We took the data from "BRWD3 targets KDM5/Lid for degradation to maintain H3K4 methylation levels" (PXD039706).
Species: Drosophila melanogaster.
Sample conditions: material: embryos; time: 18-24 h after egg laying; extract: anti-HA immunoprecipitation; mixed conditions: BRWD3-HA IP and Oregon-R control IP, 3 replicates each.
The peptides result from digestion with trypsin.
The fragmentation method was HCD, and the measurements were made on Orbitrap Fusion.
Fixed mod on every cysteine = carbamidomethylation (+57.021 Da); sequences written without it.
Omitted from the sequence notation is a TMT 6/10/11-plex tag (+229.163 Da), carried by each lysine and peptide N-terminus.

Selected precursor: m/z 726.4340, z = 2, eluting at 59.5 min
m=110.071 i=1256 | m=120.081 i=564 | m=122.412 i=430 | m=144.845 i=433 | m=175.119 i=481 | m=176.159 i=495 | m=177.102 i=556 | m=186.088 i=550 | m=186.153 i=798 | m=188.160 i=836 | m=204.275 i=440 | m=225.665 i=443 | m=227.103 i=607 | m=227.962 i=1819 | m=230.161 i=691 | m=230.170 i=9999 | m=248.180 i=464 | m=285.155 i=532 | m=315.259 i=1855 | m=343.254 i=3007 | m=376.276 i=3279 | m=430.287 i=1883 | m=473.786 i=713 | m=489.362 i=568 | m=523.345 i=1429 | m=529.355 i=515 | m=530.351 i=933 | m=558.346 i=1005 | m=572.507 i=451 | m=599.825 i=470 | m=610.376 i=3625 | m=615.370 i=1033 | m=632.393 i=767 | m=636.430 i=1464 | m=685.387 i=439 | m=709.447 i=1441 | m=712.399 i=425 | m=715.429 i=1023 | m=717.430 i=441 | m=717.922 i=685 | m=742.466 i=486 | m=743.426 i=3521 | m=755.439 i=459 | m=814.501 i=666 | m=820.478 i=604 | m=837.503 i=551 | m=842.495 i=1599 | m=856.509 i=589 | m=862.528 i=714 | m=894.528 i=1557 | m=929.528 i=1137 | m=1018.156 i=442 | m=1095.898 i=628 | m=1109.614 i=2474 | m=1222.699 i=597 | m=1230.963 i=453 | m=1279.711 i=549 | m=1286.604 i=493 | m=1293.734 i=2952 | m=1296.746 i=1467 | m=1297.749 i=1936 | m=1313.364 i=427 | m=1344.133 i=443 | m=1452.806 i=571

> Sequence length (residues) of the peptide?
Residues: 9.

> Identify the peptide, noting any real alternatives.
1. LSQGQVSFK (confidence 0.99)

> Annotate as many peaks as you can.
Imm-F at 120.081 | QG internal at 186.088 | whole tag at 230.170 | GQV internal at 285.155 | a1 at 315.259 | b1 at 343.254 | y1 at 376.276 | b2 at 430.287 | y2 at 523.345 | a3 at 530.351 | b3 at 558.346 | y3 at 610.376 | b4 at 615.370 | y4 at 709.447 | a5 at 715.429 | prec-H2O++ at 717.430 | prec-NH3++ at 717.922 | b5 at 743.426 | a6 at 814.501 | y5-NH3 at 820.478 | y5 at 837.503 | b6 at 842.495 | y6 at 894.528 | b7 at 929.528 | y8 at 1109.614

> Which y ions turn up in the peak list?
y1, y2, y3, y4, y5, y6 and y8.